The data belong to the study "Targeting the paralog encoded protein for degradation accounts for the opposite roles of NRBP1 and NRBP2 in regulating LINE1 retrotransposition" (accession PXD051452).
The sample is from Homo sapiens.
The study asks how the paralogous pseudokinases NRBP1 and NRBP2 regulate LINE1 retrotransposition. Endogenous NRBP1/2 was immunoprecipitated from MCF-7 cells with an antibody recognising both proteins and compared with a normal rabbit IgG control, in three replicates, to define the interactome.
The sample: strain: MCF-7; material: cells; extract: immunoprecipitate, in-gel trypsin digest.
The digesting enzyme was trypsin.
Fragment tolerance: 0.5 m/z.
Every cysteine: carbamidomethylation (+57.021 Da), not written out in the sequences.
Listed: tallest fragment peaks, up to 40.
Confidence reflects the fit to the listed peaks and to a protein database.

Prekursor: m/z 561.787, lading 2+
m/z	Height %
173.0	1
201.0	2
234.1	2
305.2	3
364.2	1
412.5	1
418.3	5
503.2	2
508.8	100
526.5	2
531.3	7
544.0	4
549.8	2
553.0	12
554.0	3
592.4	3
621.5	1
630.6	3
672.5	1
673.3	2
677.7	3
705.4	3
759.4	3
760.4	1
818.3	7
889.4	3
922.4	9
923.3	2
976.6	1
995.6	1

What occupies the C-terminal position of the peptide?
K, lysine.

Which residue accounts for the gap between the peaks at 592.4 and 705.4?
The observed gap, 113.0, agrees with the residue mass of leucine or isoleucine (L/I), 113.1.

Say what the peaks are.
234.1 -> y2, 305.2 -> y3, 418.3 -> y4, 531.3 -> y5, 630.6 -> y6, 759.4 -> y7, 922.4 -> y8, 592.4 -> b5, 705.4 -> b6, 818.3 -> b7, 889.4 -> b8, 553.0 -> parent-H2O++, 760.4 -> y7 M+1, 923.3 -> y8 M+1

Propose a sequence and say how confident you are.
AEM(+31.99)EVLLASK
Confidence: 0.90

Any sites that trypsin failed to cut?
No missed sites.

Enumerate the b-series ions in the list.
b5, b6, b7 and b8.

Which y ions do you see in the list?
y2, y3, y4, y5, y6, y7 and y8.

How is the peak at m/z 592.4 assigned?
Identity of m/z 592.4: b5 - the first 5 residues (AEMEV), charge 1+.